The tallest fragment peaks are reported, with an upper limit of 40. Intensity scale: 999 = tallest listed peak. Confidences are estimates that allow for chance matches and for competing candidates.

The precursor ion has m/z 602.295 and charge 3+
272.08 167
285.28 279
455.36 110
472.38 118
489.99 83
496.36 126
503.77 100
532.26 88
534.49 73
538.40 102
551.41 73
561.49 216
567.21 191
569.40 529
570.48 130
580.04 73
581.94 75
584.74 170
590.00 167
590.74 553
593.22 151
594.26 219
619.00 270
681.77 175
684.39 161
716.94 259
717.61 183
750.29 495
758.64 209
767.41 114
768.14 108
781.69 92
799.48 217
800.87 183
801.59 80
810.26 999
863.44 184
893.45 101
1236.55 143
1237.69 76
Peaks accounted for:
mz,ion
272.08,y2
472.38,y4
569.40,y5
285.28,y5++
684.39,y6
799.48,y7
538.40,y9++
567.21,y10++
681.77,y12++
716.94,y13++
781.69,y14++
810.26,y15++
893.45,b9
503.77,b10++
561.49,b11++
1236.55,b12
619.00,b12++
767.41,b15++
551.41,y5-H2O
570.48,y5 isotope
1237.69,b12 isotope
Candidates:
1. GEGEATKGYLDDPTVPR (confident)
Mods: none | Chemical formula: C77H121N21O29 | Monoisotopic mass: 1803.8639 Da | Matched intensity: 58% | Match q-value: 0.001 | Measured neutral mass: 1803.863 Da | Termini: one end was not made by the enzyme | Order taken from the database: G1-E2, T6-K7, T14-V15, P16-R17

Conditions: Organism: Homo sapiens. Conditions of this sample: genotype: G6PD site-specific acetyl-lysine K408; extract: in-gel trypsin digest of G6PD band. The peptides come from proteins digested with trypsin. The instrument in this experiment was LTQ Orbitrap; ions were fragmented by CID. The fragment scans are low resolution (about ±0.5 m/z).